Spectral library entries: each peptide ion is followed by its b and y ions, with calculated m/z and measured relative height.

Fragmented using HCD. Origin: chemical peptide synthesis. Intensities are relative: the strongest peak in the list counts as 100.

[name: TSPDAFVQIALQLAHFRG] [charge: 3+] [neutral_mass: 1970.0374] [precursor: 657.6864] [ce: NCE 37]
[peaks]
(189.087) 33 b2
(232.140) 8 y2
(379.209) 13 y3
(516.268) 45 y4
(587.305) 71 y5
(700.389) 66 y6
(828.448) 72 y7
(941.532) 68 y8
(1012.569) 100 y9
(1125.653) 53 y10
(1253.711) 42 y11
(1352.780) 10 y12

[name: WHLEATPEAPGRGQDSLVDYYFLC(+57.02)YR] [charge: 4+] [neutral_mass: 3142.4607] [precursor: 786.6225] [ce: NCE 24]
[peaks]
(175.119) 9 y1
(306.152) 4 y4^2
(324.146) 16 b2
(338.182) 15 y2
(369.682) 1 b6^2
(379.686) 10 y5^2
(418.208) 2 b7^2
(437.230) 6 b3
(461.218) 10 y6^2
(482.730) 7 b8^2
(498.213) 57 y3
(518.248) 13 b9^2
(542.750) 5 y7^2
(566.272) 5 b4
(566.775) 1 b10^2
(578.273) 7 b16^3
(595.285) 2 b11^2
(600.263) 1 y8^2
(611.297) 68 y4
(615.967) 3 b17^3
(637.309) 7 b5
(648.990) 4 b18^3
(649.797) 2 y9^2
(673.336) 2 b12^2
(687.333) 7 b19^3
(738.357) 24 b6
(741.687) 2 b20^3
(749.855) 1 y11^2
(758.365) 100 y5
(765.876) 3 b14^2
(796.041) 2 b21^3
(802.711) 2 y20^3
(823.390) 9 b15^2
(866.906) 36 b16^2
(921.429) 54 y6
(923.448) 68 b17^2
(964.452) 10 b8
(972.982) 19 b18^2
(1030.495) 66 b19^2
(1035.489) 10 b9
(1054.997) 5 y17^2
(1084.492) 16 y7
(1090.515) 2 y18^2
(1112.027) 31 b20^2
(1193.559) 12 b21^2
(1199.519) 29 y8
(1267.093) 2 b22^2
(1298.587) 6 y9
(1323.635) 2 b23^2

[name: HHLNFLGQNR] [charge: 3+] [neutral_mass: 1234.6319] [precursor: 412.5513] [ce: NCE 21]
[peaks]
(175.119) 1 y1
(237.625) 2 y4^2
(251.630) 12 b4^2
(275.125) 5 b2
(289.162) 3 y2
(294.167) 5 y5^2
(325.164) 20 b5^2
(367.701) 6 y6^2
(381.706) 2 b6^2
(388.209) 3 b3
(410.217) 1 b7^2
(417.220) 6 y3
(474.242) 100 y4
(474.246) 100 b8^2
(502.252) 17 b4
(587.326) 15 y5
(649.320) 51 b5
(734.394) 3 y6
(762.405) 2 b6

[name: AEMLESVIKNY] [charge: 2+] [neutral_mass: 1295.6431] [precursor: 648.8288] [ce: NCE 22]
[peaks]
(182.081) 99 y1
(201.087) 95 b2
(296.124) 79 y2
(332.127) 61 b3
(424.219) 100 y3
(445.212) 30 b4
(537.303) 67 y4
(548.789) 32 y9^2
(558.292) 35 b10^2
(574.254) 27 b5
(636.372) 20 y5
(661.286) 16 b6
(723.404) 85 y6
(760.355) 30 b7
(852.446) 98 y7
(873.439) 45 b8
(965.530) 37 y8
(1001.534) 26 b9
(1096.571) 55 y9
(1115.577) 62 b10

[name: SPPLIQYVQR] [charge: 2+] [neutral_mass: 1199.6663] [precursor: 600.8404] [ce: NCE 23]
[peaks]
(175.119) 13 y1
(185.092) 74 b2
(282.145) 16 b3
(303.178) 10 y2
(395.229) 27 b4
(402.246) 6 y3
(508.313) 24 b5
(508.798) 100 y8^2
(557.324) 65 y9^2
(565.309) 28 y4
(636.372) 9 b6
(693.368) 43 y5
(799.435) 5 b7
(806.452) 22 y6
(919.536) 11 y7
(1016.589) 94 y8